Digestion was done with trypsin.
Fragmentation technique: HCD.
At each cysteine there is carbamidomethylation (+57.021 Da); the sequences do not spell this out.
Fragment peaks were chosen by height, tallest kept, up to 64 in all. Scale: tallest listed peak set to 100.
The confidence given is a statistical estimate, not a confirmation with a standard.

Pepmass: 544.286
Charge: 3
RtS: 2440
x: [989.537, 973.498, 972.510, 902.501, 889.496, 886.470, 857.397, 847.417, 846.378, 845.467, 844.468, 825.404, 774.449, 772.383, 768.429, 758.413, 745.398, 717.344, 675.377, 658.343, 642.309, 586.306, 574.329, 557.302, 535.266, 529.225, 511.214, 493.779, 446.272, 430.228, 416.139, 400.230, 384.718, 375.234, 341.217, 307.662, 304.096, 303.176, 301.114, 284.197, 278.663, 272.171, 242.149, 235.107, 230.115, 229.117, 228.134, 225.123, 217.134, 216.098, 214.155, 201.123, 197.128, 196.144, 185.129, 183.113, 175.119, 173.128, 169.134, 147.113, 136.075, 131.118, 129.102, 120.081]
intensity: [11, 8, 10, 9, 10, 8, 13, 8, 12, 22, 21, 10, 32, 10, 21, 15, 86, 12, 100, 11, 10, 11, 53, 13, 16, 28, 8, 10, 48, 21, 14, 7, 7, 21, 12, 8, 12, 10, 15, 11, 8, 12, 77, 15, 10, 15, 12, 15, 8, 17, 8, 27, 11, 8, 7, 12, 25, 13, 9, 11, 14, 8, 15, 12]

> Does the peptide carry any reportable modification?
No, none.

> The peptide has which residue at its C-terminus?
R = arginine.

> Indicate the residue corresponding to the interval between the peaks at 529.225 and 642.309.
The difference is 113.084, which corresponds to leucine or isoleucine (L/I), residue mass 113.084.

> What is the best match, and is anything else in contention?
IDGQDISQVTQASLR
Reliability: confident

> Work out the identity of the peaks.
175.119 (y1) | 375.234 (y3) | 446.272 (y4) | 574.329 (y5) | 675.377 (y6) | 774.449 (y7) | 902.501 (y8) | 989.537 (y9) | 229.117 (b2) | 529.225 (b5) | 642.309 (b6) | 857.397 (b8) | 557.302 (y5-NH3) | 278.663 (y5-H2O^2+) | 972.510 (y9-NH3) | 511.214 (b5-H2O) | 201.123 (a2) | 301.114 (DGQ internal) | 416.139 (DGQD internal)

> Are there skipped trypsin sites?
Zero missed sites.